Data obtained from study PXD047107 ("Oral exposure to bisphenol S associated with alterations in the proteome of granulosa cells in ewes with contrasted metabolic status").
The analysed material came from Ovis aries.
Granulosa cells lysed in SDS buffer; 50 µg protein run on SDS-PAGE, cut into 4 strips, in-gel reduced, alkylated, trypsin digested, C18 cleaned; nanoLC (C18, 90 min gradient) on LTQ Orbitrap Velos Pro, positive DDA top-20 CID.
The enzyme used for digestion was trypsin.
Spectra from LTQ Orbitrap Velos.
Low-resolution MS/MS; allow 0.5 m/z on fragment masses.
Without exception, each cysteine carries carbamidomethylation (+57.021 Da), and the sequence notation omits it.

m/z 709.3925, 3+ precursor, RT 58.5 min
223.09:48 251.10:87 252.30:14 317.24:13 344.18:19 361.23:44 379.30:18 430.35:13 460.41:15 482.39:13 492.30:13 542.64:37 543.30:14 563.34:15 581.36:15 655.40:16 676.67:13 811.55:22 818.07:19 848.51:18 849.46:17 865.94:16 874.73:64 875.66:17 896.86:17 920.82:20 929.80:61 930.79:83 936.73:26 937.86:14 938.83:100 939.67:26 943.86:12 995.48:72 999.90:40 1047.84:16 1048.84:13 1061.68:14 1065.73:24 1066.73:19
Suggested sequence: HLQLAIRNDEELNKLLGK and a sodium ion in place of a proton (+21.982 Da), position not fixed by the fragments
How sure: 90%
Labelled peaks: y3 +LGK 317.24, y4 +L 430.35, y8 936.73, y9 +E 1065.73, y14++ 818.07, y15++ +L 874.73, y16++ +Q 938.83, y17++ +L 995.48, b2 +HL 251.10, b3 +Q 379.30, b4 +L 492.30, b5 +A 563.34, b6 +I 676.67, b9 +RND 1061.68, b3-H2O 361.23, b15-H2O++ 896.86, a2 223.09, y16-H2O++ or b8-NH3 929.80, y8 iso1 937.86, y9 iso1 1066.73